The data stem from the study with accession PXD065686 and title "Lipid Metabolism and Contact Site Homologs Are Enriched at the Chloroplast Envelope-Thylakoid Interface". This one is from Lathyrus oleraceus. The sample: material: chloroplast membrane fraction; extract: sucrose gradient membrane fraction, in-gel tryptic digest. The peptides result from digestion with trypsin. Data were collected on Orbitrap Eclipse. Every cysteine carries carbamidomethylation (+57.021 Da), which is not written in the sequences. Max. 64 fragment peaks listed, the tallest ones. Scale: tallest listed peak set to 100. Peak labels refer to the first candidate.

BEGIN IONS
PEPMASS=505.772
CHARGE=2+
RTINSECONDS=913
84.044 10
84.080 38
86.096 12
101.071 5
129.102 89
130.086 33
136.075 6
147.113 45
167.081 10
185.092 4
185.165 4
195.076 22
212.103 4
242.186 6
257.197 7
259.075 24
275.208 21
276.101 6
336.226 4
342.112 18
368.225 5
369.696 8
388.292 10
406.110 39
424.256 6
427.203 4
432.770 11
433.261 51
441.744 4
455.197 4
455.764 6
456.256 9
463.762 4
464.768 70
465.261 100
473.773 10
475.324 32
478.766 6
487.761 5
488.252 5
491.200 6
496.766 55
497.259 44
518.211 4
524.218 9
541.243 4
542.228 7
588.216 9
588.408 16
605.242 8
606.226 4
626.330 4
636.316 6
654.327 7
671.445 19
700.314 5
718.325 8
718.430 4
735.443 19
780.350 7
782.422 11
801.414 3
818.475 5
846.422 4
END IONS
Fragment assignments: y1-H2O (129.10), precursor-H2O++ (496.77), y1 (147.11), precursor-NH3++ (497.26), b3-NH3 (406.11), immonium K-NH3 (84.08), y1-NH3 (130.09), y4 (475.32), b2-NH3 (259.08), y2 (275.21), y6-CH4SO (671.45), y6 (735.44), y5 (588.41), immonium L/I (86.10), immonium Q-NH3 (84.04), y3 (388.29), precursor-CH4SO++ (473.77), b6-H2O (718.33), b5-H2O (605.24), y2-H2O (257.20), b2 (276.10), a1 (101.07), y7-CH4SO (818.48), y6++ (368.23), b7-H2O (846.42), b5-NH3 (606.23), b4-H2O (518.21), y7++ (441.74), y6-CH4SO++ (336.23), b2-CH4SO (212.10)
ID: QM[+15.9949]M[+15.9949]LSLKK
Est. probability: 0.99
Next best: nothing close
PTMs: oxidation on M2 and oxidation on M3 | Share of listed intensity explained: 57% | Bond coverage: 7 of 7 | Protein match: SLH domain-containing protein (KIW84_022914, A0A9D4YFH8) | Protein positions: 435-442 | Organism: Pisum sativum | Measured neutral mass: 1009.529 Da | Order taken from the database: none